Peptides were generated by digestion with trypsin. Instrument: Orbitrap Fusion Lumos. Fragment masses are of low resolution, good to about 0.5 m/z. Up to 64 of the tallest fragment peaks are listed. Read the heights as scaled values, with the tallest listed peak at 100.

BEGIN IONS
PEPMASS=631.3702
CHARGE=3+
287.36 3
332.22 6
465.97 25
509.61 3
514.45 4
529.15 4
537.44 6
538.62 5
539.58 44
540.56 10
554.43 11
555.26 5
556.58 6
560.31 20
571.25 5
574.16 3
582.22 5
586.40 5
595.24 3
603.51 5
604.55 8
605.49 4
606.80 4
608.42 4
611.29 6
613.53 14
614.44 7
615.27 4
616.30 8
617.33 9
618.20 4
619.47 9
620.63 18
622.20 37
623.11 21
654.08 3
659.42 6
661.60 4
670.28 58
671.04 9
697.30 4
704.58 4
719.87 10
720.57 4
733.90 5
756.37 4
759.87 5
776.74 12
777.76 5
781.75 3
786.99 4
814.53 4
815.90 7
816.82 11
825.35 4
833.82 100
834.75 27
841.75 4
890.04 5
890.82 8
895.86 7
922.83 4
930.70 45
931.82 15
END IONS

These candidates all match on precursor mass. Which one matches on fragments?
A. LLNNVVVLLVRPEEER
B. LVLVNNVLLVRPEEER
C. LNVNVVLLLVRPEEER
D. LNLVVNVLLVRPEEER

A fits best. Matched b and y ion counts: 11 for A, 8 for B, 6 for C and 8 for D.

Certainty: near certain
Annotated peaks: 514.45 = y8++; 539.58 = b10++; 554.43 = b5; 555.26 = b5 iso1; 617.33 = b11++; 620.63 = y10++; 659.42 = y5; 670.28 = y11++; 719.87 = y12++; 776.74 = y13++; 833.82 = y14++; 890.04 = y15++